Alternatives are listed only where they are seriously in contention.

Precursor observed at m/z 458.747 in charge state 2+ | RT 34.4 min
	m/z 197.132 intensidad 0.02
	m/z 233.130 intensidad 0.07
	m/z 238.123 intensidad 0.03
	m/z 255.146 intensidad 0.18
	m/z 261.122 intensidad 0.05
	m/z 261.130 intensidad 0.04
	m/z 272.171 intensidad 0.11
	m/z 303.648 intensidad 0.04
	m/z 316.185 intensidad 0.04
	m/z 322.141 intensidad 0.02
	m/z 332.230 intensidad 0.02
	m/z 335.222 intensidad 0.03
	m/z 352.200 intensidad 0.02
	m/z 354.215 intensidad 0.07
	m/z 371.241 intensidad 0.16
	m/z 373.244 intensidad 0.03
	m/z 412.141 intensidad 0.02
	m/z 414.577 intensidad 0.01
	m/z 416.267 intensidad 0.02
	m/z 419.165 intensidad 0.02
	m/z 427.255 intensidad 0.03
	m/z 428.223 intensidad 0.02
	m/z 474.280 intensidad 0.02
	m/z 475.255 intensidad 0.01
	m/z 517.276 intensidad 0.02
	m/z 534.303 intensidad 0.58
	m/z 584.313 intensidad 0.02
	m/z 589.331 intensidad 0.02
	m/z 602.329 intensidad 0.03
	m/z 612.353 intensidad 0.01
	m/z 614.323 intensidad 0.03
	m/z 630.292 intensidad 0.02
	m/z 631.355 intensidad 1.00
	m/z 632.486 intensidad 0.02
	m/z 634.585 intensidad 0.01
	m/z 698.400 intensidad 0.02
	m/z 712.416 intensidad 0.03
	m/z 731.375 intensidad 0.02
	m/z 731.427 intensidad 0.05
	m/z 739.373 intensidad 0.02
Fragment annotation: y2 +PR = 272.171, y3 +V = 371.241, y4 +Y = 534.303, y5 +P = 631.355, y5++ = 316.185, y2-NH3 = 255.146, y3-NH3 = 354.215, y4-NH3 = 517.276, y5-NH3 = 614.323, int(PY-CO) = 233.130, int(PY) = 261.122
Interpretation: ADVPYVPR
Estimated confidence: near certain, 99%
Formula: C42H65N11O12
Intensity explained: 77%
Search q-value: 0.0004
Precursor neutral mass: 915.479 Da

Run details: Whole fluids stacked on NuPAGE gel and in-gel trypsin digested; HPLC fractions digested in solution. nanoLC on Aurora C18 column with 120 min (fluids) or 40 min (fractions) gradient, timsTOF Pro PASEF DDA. Digestion protease: trypsin. The data come from timsTOF Pro.